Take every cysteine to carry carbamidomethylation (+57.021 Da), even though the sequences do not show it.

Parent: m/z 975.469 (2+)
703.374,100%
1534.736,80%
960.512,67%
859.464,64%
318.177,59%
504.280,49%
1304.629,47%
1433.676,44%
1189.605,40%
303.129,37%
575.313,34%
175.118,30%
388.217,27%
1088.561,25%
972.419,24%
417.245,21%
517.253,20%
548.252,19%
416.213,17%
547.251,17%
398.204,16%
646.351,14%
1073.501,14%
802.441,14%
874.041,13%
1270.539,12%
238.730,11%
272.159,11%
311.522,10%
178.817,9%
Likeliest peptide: SSAGLTEDTQTGVGAASVGNK - 90%
Modifications: none
Molecular formula: C78H132N24O34
From protein: Uncharacterized protein aq_aa17 (aq_aa17, O66408)
Position in protein: 59-79
Protein's organism: Aquifex aeolicus
Residues the ladder does not order: S1-G4, G19-K21
Fragment matches:
272.159 → internal-GLT
303.129 → b4
318.177 → y3
388.217 → a5
398.204 → b5-H2O
416.213 → b5
417.245 → y4
504.280 → y5
517.253 → b6
575.313 → y6
646.351 → y7
703.374 → y8
802.441 → y9
859.464 → y10
960.512 → y11
972.419 → b10-H2O
1088.561 → y12
1189.605 → y13
1304.629 → y14
1433.676 → y15
1534.736 → y16

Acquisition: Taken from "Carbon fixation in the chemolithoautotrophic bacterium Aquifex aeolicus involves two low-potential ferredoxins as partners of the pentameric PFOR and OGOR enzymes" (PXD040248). Sample: Aquifex aeolicus. Recorded for this sample: strain: VF5; material: cells; medium: SME mineral medium with thiosulfate under H2/CO2; time: late exponential phase; extract: total protein extract (5% SDS), S-Trap digestion. Cleavage enzyme: trypsin. Mass spectrometer Q Exactive, fragmentation HCD.